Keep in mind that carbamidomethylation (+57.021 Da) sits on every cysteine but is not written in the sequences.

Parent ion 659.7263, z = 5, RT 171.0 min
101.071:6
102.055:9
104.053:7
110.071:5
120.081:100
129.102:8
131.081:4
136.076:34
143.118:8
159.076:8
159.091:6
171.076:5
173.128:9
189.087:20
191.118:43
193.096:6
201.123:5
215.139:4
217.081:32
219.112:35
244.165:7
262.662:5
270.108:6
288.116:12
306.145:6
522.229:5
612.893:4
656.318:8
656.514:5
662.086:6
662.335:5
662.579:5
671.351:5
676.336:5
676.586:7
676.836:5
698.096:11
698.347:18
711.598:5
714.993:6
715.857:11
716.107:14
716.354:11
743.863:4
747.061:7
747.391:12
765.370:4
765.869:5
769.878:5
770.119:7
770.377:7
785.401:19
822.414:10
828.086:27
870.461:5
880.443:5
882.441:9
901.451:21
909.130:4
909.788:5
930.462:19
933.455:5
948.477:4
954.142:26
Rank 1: FASEASGYQDNIARLEEEIRHLKDEM[+15.9949]AR 0.90
Elemental formula: C139H220N42O49S; Monoisotopic mass: 3293.5735 Da; Error: +6.6 ppm; Bond coverage: 11 of 27; Taxon: Homo sapiens; Precursor neutral mass: 3293.595 Da
Ion assignments:
101.071:6 (imm Q)
102.055:9 (imm E)
104.053:7 (imm M)
110.071:5 (imm H)
120.081:100 (imm F)
129.102:8 (unassigned)
131.081:4 (internal-AS-28)
136.076:34 (imm Y)
143.118:8 (unassigned)
159.076:8 (internal-AS)
159.091:6 (unassigned)
171.076:5 (unassigned)
173.128:9 (unassigned)
189.087:20 (internal-SE-28)
191.118:43 (a2)
193.096:6 (unassigned)
201.123:5 (unassigned)
215.139:4 (unassigned)
217.081:32 (internal-SE)
219.112:35 (b2)
244.165:7 (unassigned)
262.662:5 (unassigned)
270.108:6 (unassigned)
288.116:12 (unassigned)
306.145:6 (b3)
522.229:5 (y4)
612.893:4 (unassigned)
656.318:8 (precursor-17(5+))
656.514:5 (precursor-17(5+) 13C)
662.086:6 (unassigned)
662.335:5 (unassigned)
662.579:5 (unassigned)
671.351:5 (y16(3+))
676.336:5 (unassigned)
676.586:7 (unassigned)
676.836:5 (unassigned)
698.096:11 (unassigned)
698.347:18 (unassigned)
711.598:5 (unassigned)
714.993:6 (unassigned)
715.857:11 (unassigned)
716.107:14 (unassigned)
716.354:11 (unassigned)
743.863:4 (unassigned)
747.061:7 (y18(3+))
747.391:12 (y18(3+) 13C)
765.370:4 (unassigned)
765.869:5 (unassigned)
769.878:5 (unassigned)
770.119:7 (unassigned)
770.377:7 (unassigned)
785.401:19 (y19(3+))
822.414:10 (unassigned)
828.086:27 (y20(3+))
870.461:5 (unassigned)
880.443:5 (unassigned)
882.441:9 (y21(3+))
901.451:21 (y22(3+))
909.130:4 (unassigned)
909.788:5 (unassigned)
930.462:19 (y23(3+))
933.455:5 (unassigned)
948.477:4 (unassigned)
954.142:26 (y24(3+))

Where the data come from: Species of origin: Homo sapiens. Conditions of this sample: material: prostate tissue (FFPE radical prostatectomy); extract: whole cell protein extract, SAX fractionated; method: Super-SILAC spike-in reference, Q Exactive. Proteolytic enzyme: trypsin. Method used for fragmentation: HCD.